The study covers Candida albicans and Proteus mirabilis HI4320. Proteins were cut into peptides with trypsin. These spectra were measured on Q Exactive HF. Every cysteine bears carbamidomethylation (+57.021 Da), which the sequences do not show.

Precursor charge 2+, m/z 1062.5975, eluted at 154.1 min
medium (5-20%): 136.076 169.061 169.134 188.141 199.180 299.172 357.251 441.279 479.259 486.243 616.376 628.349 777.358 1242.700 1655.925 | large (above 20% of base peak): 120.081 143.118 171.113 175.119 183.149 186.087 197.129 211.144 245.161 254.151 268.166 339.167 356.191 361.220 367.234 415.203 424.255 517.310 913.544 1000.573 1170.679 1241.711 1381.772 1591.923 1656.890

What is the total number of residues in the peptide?
It contains 22 residues.

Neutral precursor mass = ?
By the relation M = (m/z − 1.00728) × 2, M is 2123.180 Da.

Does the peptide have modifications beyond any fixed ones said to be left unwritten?
Yes. Mods: oxidation on M9.

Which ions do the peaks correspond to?
y1+ (175.119), y3+ (361.220), y5+ (517.310), y6+ (616.376), y9+ (913.544), y10+ (1000.573), y12+ (1170.679), y13+ (1241.711), y17+ (1655.925), b2+ (186.087), b3+ (299.172), b4+ (356.191), y15-CH4SO+ (1381.772), y17-CH4SO+ (1591.923), b2-NH3+ (169.061), b4-NH3+ (339.167), internal-IG-CO (143.118), internal-IG (171.113), internal-LP-CO (183.149), internal-LP (211.144), internal-GLP (268.166), internal-PLGM[+15.9949] (415.203)

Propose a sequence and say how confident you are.
* GQIGLPLGM[+15.9949]AGISPSLVGVSVR 99%

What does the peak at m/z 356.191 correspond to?
At m/z 356.191: b4+, corresponding to the first 4 residues (GQIG), charge 1+.

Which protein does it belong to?
NADH-quinone oxidoreductase (nuoG, B4EZC5, Proteus mirabilis), residues 883 to 904.